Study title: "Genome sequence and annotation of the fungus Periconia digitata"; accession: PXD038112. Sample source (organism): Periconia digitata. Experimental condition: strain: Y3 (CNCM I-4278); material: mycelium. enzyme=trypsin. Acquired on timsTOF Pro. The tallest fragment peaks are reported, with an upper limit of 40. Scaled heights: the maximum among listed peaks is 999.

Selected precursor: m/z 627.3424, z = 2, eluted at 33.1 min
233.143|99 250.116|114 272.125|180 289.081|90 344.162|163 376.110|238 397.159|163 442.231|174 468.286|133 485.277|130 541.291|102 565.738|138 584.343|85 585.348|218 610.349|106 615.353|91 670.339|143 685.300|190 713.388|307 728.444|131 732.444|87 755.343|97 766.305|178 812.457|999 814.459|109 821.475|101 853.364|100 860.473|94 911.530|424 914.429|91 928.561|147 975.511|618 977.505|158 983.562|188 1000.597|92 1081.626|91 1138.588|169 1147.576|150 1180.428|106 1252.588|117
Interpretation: [+43.0058]-EVAVVEVPNVR, probability 90%
Mods: carbamylation on the N-terminus | Explained intensity: 37% | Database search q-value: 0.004 | Species: Periconia digitata | Neutral mass: 1252.670 Da | Residues whose order the peaks leave open: P8-R11
Annotation:
233.143|99 [unassigned] 250.116|114 [unassigned] 272.125|180 [b(2)] 289.081|90 [unassigned] 344.162|163 [unassigned] 376.110|238 [unassigned] 397.159|163 [unassigned] 442.231|174 [b(4)] 468.286|133 [unassigned] 485.277|130 [y(4)] 541.291|102 [b(5)] 565.738|138 [unassigned] 584.343|85 [y(5)] 585.348|218 [unassigned] 610.349|106 [unassigned] 615.353|91 [unassigned] 670.339|143 [b(6)] 685.300|190 [unassigned] 713.388|307 [y(6)] 728.444|131 [unassigned] 732.444|87 [unassigned] 755.343|97 [unassigned] 766.305|178 [unassigned] 812.457|999 [y(7)] 814.459|109 [unassigned] 821.475|101 [unassigned] 853.364|100 [unassigned] 860.473|94 [unassigned] 911.530|424 [y(8)] 914.429|91 [unassigned] 928.561|147 [unassigned] 975.511|618 [unassigned] 977.505|158 [unassigned] 983.562|188 [unassigned] 1000.597|92 [unassigned] 1081.626|91 [y(10)] 1138.588|169 [unassigned] 1147.576|150 [unassigned] 1180.428|106 [unassigned] 1252.588|117 [unassigned]